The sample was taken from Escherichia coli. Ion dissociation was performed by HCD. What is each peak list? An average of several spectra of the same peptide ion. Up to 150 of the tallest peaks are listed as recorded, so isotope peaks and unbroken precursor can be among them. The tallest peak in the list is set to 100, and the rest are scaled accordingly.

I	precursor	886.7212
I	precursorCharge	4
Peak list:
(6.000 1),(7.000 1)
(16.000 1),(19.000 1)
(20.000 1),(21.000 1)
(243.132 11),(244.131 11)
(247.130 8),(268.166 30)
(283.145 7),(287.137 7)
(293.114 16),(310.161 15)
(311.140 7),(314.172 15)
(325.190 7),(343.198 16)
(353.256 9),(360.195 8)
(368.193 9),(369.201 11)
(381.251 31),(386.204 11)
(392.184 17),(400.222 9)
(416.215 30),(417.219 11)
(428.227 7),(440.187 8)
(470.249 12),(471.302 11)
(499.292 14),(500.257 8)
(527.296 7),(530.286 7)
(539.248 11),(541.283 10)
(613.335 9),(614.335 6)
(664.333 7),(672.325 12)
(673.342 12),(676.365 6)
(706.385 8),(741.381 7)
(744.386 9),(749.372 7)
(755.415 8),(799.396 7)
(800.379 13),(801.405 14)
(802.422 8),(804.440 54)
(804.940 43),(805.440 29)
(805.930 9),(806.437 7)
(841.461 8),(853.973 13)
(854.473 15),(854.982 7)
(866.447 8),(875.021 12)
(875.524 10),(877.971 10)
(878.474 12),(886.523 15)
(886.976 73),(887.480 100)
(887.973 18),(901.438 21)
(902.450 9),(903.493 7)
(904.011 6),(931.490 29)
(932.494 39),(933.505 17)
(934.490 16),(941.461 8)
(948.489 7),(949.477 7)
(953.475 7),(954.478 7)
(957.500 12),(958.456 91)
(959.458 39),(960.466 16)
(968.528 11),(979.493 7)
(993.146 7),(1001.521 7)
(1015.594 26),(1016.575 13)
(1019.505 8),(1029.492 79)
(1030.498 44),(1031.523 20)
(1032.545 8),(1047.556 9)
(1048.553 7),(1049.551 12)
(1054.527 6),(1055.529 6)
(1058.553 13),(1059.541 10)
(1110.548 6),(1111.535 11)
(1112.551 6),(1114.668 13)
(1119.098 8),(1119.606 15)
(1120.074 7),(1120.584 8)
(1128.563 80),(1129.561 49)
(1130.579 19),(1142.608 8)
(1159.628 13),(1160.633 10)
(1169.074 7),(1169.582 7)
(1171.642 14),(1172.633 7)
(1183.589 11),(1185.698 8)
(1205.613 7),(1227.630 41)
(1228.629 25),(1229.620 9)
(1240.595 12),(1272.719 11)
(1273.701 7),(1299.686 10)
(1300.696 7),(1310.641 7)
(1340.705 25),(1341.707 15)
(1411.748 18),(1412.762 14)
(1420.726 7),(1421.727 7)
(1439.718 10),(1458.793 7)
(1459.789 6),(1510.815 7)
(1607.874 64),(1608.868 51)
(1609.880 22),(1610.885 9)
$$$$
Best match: GAITGVGTSKEGLQFYEVVPVALVVAGTQMATGHR (confident)
Mods: none
Elemental formula: C157H255N43O48S
Calculated monoisotopic mass: 3542.8555 Da
Intensity explained: 56%
Order taken from the database: G1-T4, G7-S9, K10-E11, Y16-V18, G33-R35
Peak annotations: 369.201 y3; 470.249 y4; 541.283 y5; 672.325 y6; 800.379 y7; 901.438 y8; 958.456 y9; 1029.492 y10; 1128.563 y11; 1227.630 y12; 1340.705 y13; 1411.748 y14; 706.385 y14^2; 1510.815 y15; 1607.874 y16; 804.440 y16^2; 853.973 y17^2; 1049.551 y20^2; 343.198 b4; 400.222 b5; 499.292 b6; 744.386 b9; 1001.521 b11; 1058.553 b12; 1171.642 b13; 1299.686 b14; 392.184 y7-17^2; 1110.548 y11-18; 1111.535 y11-17; 325.190 b4-18; 854.473 b10-18; 428.227 b10-17^2; 471.302 a6; 268.166 PVA internal; 283.145 FY-28 internal; 287.137 GTQ internal; 293.114 YE internal; 311.140 FY internal; 381.251 PVAL internal; 440.187 FYE internal; 539.248 FYEV internal; 804.940 y16^2 13C; 805.440 y16^2 13C2; 805.930 y16^2 13C3; 902.450 y8 13C; 959.458 y9 13C; 960.466 y9 13C2; 1030.498 y10 13C; 1059.541 b12 13C; 1112.551 y11-17 13C; 1129.561 y11 13C; 1130.579 y11 13C2; 1172.633 b13 13C; 1228.629 y12 13C; 1229.620 y12 13C2; 1300.696 b14 13C; 1341.707 y13 13C; 1412.762 y14 13C; 1608.868 y16 13C; 1609.880 y16 13C2; 1610.885 y16 13C3